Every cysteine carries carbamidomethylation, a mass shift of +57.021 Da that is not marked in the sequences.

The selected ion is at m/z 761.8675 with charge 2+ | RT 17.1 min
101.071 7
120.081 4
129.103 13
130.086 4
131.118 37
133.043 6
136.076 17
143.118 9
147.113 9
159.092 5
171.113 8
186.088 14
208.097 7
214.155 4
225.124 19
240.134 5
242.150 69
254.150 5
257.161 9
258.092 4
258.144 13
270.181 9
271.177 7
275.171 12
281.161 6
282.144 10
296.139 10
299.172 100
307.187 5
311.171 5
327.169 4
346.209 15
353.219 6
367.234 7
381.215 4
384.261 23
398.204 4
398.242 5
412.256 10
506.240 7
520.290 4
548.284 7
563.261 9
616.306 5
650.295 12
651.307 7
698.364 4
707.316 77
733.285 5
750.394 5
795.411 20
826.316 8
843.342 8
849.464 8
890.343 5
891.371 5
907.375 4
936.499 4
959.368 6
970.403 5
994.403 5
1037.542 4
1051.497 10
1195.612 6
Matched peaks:
ion	m/z
y1 +K	147.113
y2 +Q	275.171
y3 +A	346.209
y4 +C	506.240
y5 +G	563.261
y6 +S	650.295
y7 +G	707.316
b2 +LQ	242.150
b3 +G	299.172
b4 +I	412.256
y1-H2O	129.103
y1-NH3	130.086
y2-H2O	257.161
y2-NH3	258.144
y8-H2O	907.375
y9-H2O	994.403
b2-NH3	225.124
b3-H2O	281.161
b3-NH3	282.144
a2	214.155
a3	271.177
a4	384.261
GI-CO internal	143.118
GI internal	171.113
QG internal	186.088
GIV internal	270.181
QGIV internal	398.242
imm(Q)	101.071
imm(C(cam))	133.043
imm(W)	159.092
Assignment: LQGIVSW[Dioxidation]GSGCAQK (90%)
Elemental formula: C64H103N19O22S
Calculated mass: 1521.7246 Da
Mass error: -2.7 ppm
Taxon: Bos taurus
Neutral mass: 1521.720 Da
Order not fixed by the main ion series: L1-Q2, V5-W7

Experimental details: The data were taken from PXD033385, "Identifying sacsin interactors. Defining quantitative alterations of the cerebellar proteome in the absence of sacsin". Species listed for the study: Homo sapiens and Mus musculus. Conditions of this sample: strain: SH-SY5Y; material: SH-SY5Y cells differentiated into neurons; genotype: SACS knockout; treatment: anti-sacsin immunoprecipitation; extract: sacsin immunoprecipitation eluate; method: Q Exactive HF. Proteins were cut into peptides with trypsin. Peptides were fragmented with HCD.